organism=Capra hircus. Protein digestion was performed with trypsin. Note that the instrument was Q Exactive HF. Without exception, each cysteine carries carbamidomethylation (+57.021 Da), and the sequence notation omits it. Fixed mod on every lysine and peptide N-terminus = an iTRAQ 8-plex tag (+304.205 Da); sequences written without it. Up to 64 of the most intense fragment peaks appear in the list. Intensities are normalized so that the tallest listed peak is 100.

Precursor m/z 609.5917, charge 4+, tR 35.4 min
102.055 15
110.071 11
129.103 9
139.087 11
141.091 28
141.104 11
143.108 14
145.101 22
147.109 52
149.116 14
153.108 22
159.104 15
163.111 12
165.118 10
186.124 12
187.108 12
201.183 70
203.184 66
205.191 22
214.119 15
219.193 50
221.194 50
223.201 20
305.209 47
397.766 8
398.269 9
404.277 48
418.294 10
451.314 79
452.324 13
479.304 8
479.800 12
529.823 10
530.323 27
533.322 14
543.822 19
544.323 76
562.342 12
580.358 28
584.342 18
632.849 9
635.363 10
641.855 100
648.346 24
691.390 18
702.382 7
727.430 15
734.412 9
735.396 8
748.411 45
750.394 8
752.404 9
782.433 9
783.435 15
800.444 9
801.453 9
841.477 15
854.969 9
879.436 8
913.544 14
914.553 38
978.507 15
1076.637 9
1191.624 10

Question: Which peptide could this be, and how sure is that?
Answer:
* VEDSKDVNVNFEK (high)

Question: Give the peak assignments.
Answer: 451.314 y1, 580.358 y2, 727.430 y3, 841.477 y4, 404.277 b1, 533.322 b2, 648.346 b3, 584.342 b5^2, 641.855 b6^2, 691.390 b7^2, 748.411 b8^2, 854.969 b10^2, 562.342 y2-H2O, 632.849 b6-H2O^2, 635.363 int DSK, 750.394 int DSKD, 102.055 E immonium, 305.209 intact tag

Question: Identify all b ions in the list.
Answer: b1, b2, b3, b5, b6, b7, b8 and b10.

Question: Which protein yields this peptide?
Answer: Prostaglandin E synthase 3 (A0A8C2SFW4), residues 21 to 33; it is shared, with other genes numbering 7.

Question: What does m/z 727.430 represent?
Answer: m/z 727.430: y3, the last 3 residues (FEK), charge 1+.